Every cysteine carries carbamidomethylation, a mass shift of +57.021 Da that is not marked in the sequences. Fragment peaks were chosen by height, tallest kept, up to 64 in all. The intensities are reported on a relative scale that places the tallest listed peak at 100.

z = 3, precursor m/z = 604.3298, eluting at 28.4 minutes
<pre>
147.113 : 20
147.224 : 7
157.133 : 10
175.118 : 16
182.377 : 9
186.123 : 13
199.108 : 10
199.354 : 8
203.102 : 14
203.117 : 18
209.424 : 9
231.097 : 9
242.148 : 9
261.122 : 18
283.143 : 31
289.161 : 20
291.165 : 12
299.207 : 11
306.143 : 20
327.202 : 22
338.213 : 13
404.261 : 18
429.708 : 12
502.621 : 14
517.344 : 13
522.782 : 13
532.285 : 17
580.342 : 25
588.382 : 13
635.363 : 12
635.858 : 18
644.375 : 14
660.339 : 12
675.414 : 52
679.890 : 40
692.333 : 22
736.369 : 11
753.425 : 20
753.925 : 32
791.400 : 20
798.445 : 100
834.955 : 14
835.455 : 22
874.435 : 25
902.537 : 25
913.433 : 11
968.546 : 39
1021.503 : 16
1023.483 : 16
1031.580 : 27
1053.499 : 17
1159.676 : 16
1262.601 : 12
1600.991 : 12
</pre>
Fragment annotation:
m/z 175.118: y1
m/z 306.143: b3
m/z 338.213: y6 2+
m/z 404.261: y3
m/z 502.621: y13 3+
m/z 517.344: y4
m/z 580.342: y10 2+
m/z 588.382: y5
m/z 635.363: y11-H2O 2+
m/z 635.858: y11-NH3 2+
m/z 644.375: y11 2+
m/z 675.414: y6
m/z 679.890: y12 2+
m/z 753.425: y13 2+
m/z 753.925: y13 2+ isotope
m/z 834.955: y14 2+
m/z 835.455: y14 2+ isotope
m/z 902.537: y8
m/z 1023.483: b9
m/z 1031.580: y9
m/z 1159.676: y10
Proposed peptide: AAYFAQKENLSALKTR (99%)
Calculated mass: 1809.9737 Da | Error: -3.4 ppm | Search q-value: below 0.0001 | Protein: RND efflux system, outer membrane lipoprotein, NodT family (Fjoh_3226, A5FEY6) | Taxon: Flavobacterium johnsoniae | Order not shown by the fragments: K14-T15

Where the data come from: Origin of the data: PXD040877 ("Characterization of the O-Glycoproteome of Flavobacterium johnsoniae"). Sample: Flavobacterium johnsoniae UW101. Sample details: strain: UW101; extract: SDS-PAGE gel bands, trypsin digest. Proteolytic enzyme: trypsin. The mass spectrometer was Orbitrap Fusion Lumos.